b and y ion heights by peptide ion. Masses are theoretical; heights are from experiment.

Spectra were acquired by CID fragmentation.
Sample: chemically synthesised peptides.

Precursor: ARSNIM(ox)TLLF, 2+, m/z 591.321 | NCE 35
166.086 1 y1
228.146 1 b2
279.170 15 y2
315.178 1 b3
345.174 1 b6^2
392.254 1 y3
395.697 1 b7^2
429.220 2 b4
452.239 27 b8^2
493.302 2 y4
508.781 100 b9^2
542.305 3 b5
640.337 2 y5
689.340 4 b6
753.422 1 y6
790.388 3 b7
867.464 1 y7
903.472 34 b8
954.496 1 y8
1016.556 7 b9
1110.598 1 y9

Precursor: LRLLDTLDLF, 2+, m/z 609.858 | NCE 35
270.192 3 b2
279.170 12 y2
306.197 1 b5^2
356.721 1 b6^2
383.277 2 b3
394.197 4 y3
413.263 2 b7^2
470.777 51 b8^2
496.361 21 b4
507.281 3 y4
527.319 100 b9^2
553.316 1 y9^2
608.329 1 y5
611.388 6 b5
712.435 10 b6
723.356 4 y6
825.519 28 b7
836.440 1 y7
940.546 76 b8
949.524 3 y8
1053.630 52 b9
1105.625 1 y9

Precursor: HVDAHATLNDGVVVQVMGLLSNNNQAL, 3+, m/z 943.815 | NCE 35
316.151 1 b6^2
331.198 1 y3
352.162 4 b3
366.675 1 b7^2
423.199 2 b4
423.217 2 b8^2
445.241 2 y4
480.238 5 b9^2
537.752 8 b10^2
559.283 3 y5
560.258 6 b5
566.263 19 b11^2
615.797 80 b12^2
631.295 9 b6
665.331 80 b13^2
673.326 7 y6
714.865 81 b14^2
732.342 8 b7
760.358 37 y7
778.894 59 b15^2
828.429 84 b16^2
845.426 19 b8
873.442 38 y8
893.949 96 b17^2
922.460 52 b18^2
959.469 5 b9
979.002 72 b19^2
986.527 9 y9
1035.544 100 b20^2
1043.548 32 y10
1074.496 6 b10
1079.060 31 b21^2
1131.518 6 b11
1136.081 13 b22^2
1174.589 39 y11
1204.124 13 y23^2
1230.586 8 b12
1239.642 2 y24^2
1250.124 13 b24^2
1273.657 14 y12
1314.153 11 b25^2
1329.655 5 b13
1346.690 3 y26^2
1401.715 25 y13
1428.723 1 b14
1500.784 12 y14
1556.782 1 b15
1599.852 16 y15
1698.921 1 y16
1755.942 1 y17
1786.891 1 b17
1870.969 1 y18
1985.012 1 y19

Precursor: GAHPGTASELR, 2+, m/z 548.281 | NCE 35
175.119 1 y1
261.127 1 b6^2
266.125 32 b3
288.161 19 y5^2
288.203 19 y2
363.178 1 b4
367.196 1 y7^2
404.683 1 b9^2
415.722 7 y8^2
417.246 1 y3
420.199 1 b5
461.225 1 b10^2
484.251 29 y9^2
504.278 2 y4
519.770 1 y10^2
521.247 2 b6
575.315 2 y5
592.284 1 b7
676.362 2 y6
679.316 1 b8
733.384 8 y7
808.358 15 b9
830.437 100 y8
921.442 2 b10
967.496 1 y9
1038.533 1 y10

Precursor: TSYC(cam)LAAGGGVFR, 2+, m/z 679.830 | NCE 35
296.664 2 y6^2
322.187 16 y2
352.150 3 b3
421.256 9 y3
424.243 2 y9^2
478.277 16 y4
504.258 4 y10^2
512.181 5 b4
535.299 33 y5
585.790 53 y11^2
592.320 100 y6
625.265 20 b5
629.306 3 y12^2
663.357 78 y7
696.302 13 b6
734.394 75 y8
767.339 28 b7
824.361 10 b8
847.478 24 y9
881.382 7 b9
938.404 2 b10
1007.509 22 y10
1037.472 12 b11
1170.572 6 y11
1184.541 11 b12

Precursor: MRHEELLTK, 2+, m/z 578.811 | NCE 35
248.160 26 y2
288.149 9 b2
302.189 1 y5^2
342.150 4 b5^2
361.245 14 y3
366.711 2 y6^2
398.692 35 b6^2
425.208 8 b3
435.240 3 y7^2
455.234 39 b7^2
474.329 31 y4
505.758 29 b8^2
513.291 13 y8^2
554.250 32 b4
603.371 10 y5
683.293 45 b5
732.414 6 y6
796.377 37 b6
869.473 22 y7
909.461 100 b7
1010.509 43 b8
1025.574 2 y8

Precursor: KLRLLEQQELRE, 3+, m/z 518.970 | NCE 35
148.060 2 y1
209.126 1 y3^2
242.186 2 b2
256.189 1 b4^2
273.648 1 y4^2
304.162 18 y2
312.731 3 b5^2
337.677 2 y5^2
377.253 15 b6^2
398.287 2 b3
401.706 4 y6^2
417.246 44 y3
441.282 27 b7^2
466.228 3 y7^2
505.311 16 b8^2
522.770 1 y8^2
546.288 48 y4
569.833 22 b9^2
579.312 10 y9^2
624.456 7 b5
626.375 6 b10^2
657.362 41 y10^2
674.347 42 y5
704.425 89 b11^2
713.904 100 y11^2
753.498 16 b6
802.405 14 y6
881.557 31 b7
931.448 4 y7
1009.615 1 b8
1044.532 1 y8
1157.616 1 y9
1251.742 1 b10

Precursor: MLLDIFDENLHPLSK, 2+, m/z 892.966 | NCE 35
347.229 4 y3
358.216 4 b3
444.282 77 y4
469.259 1 y8^2
473.243 20 b4
526.772 1 y9^2
581.341 21 y5
586.327 12 b5
600.306 2 y10^2
656.848 5 y11^2
671.329 1 b11^2
694.425 7 y6
714.362 15 y12^2
733.395 8 b6
770.904 35 y13^2
776.397 1 b13^2
808.468 17 y7
819.913 3 b14^2
827.446 7 y14^2
848.422 13 b7
937.510 28 y8
977.465 4 b8
1052.537 40 y9
1091.508 5 b9
1199.605 85 y10
1204.592 21 b10
1312.690 19 y11
1341.651 100 b11
1427.717 15 y12
1438.703 1 b12
1540.801 7 y13
1551.788 9 b13
1638.820 3 b14
1653.885 1 y14

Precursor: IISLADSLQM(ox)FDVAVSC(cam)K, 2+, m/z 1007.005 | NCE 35
307.143 9 y2
314.207 2 b3
394.175 100 y3
427.292 3 b4
493.244 32 y4
498.329 7 b5
564.281 73 y5
600.773 1 y10^2
613.356 11 b6
657.315 1 y11^2
663.349 23 y6
700.388 10 b7
758.345 3 y13^2
778.376 34 y7
793.863 3 y14^2
813.472 14 b8
850.405 11 y15^2
893.921 30 y16^2
925.445 37 y8
941.530 16 b9
950.463 1 y17^2
1072.480 49 y9
1088.566 14 b10
1200.539 67 y10
1235.634 13 b11
1313.623 16 y11
1350.661 14 b12
1400.655 35 y12
1449.729 31 b13
1515.682 30 y13
1520.766 20 b14
1586.719 14 y14
1619.835 63 b15
1699.803 1 y15
1706.867 5 b16
1786.835 2 y16
1866.898 2 b17

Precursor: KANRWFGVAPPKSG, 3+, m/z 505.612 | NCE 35
163.071 7 y2
200.139 1 b2
235.645 1 b4^2
243.140 4 y5^2
278.658 4 y6^2
291.166 1 y3
314.182 1 b3
328.192 2 y7^2
388.219 11 y4
402.219 11 b6^2
430.730 4 b7^2
470.283 6 b4
480.264 100 b8^2
485.272 46 y5
515.783 66 b9^2
523.277 1 y10^2
556.309 25 y6
564.309 16 b10^2
601.327 2 y11^2
612.835 39 b11^2
655.377 15 y7
656.363 7 b5
658.349 13 y12^2
676.883 54 b12^2
693.867 61 y13^2
712.399 9 y8
720.399 3 b13^2
803.431 3 b6
859.467 1 y9
860.453 2 b7
959.521 5 b8
1030.558 9 b9
1127.611 1 b10
1224.664 1 b11

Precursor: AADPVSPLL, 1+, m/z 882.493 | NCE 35
342.239 20 y3
355.161 4 b4
429.271 36 y4
454.230 4 b5
528.339 1 y5
541.262 100 b6
625.392 77 y6
638.314 6 b7
740.419 27 y7
751.398 74 b8
811.456 2 y8

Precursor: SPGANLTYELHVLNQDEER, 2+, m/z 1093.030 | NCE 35
304.162 1 y2
427.194 3 b5
433.204 17 y3
540.278 4 b6
548.231 6 y4
570.276 1 y9^2
592.291 1 b11^2
641.325 3 b7
676.290 8 y5
691.339 4 y11^2
698.367 1 b13^2
790.333 55 y6
804.389 3 b8
819.418 1 b15^2
823.394 3 y13^2
876.931 1 b16^2
903.417 100 y7
933.431 10 b9
936.958 16 y15^2
941.453 1 b17^2
972.477 27 y16^2
1002.485 78 y8
1005.974 1 b18^2
1046.515 18 b10
1049.514 15 y18^2
1139.544 99 y9
1183.574 33 b11
1252.628 47 y10
1282.643 53 b12
1381.671 36 y11
1395.727 32 b13
1509.770 7 b14
1544.734 35 y12
1637.828 5 b15
1645.782 34 y13
1752.855 16 b16
1758.866 9 y14
1872.909 4 y15
1881.898 7 b17
1943.946 1 y16

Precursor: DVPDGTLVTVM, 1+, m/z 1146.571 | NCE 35
350.174 1 y3
427.182 1 b4
449.243 1 y4
484.204 2 b5
562.327 1 y5
585.251 3 b6
663.375 1 y6
698.336 11 b7
720.396 1 y7
797.404 42 b8
835.423 1 y8
898.452 31 b9
932.476 50 y9
997.520 100 b10
1031.544 1 y10